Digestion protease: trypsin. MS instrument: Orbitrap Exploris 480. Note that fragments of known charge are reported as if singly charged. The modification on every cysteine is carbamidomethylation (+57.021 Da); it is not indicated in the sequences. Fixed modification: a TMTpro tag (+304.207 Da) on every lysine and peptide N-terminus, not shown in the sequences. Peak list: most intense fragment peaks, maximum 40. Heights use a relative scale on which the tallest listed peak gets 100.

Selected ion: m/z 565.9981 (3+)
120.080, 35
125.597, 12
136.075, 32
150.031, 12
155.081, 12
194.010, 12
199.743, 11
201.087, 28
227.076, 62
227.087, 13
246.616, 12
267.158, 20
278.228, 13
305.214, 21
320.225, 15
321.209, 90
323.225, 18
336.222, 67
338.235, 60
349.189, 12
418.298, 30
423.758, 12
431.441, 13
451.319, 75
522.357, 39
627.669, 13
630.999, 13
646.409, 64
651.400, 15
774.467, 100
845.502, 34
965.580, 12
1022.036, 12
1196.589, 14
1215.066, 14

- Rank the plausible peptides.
  LVEAGAEAEAK
Confidence in the match: almost certain

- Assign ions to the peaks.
  y1 +K at 451.319 | y2 +A at 522.357 | y3 +E at 651.400 | b1 +L at 418.298 | b3 +VE at 646.409 | b5 +AG at 774.467 | b6 +A at 845.502 | intact tag at 305.214

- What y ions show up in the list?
  y1, y2 and y3.

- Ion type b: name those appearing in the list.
  b1, b3, b5 and b6.

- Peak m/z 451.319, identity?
  m/z 451.319 is y1: the last residue (K), charge 1+.

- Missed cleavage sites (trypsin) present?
  None were missed.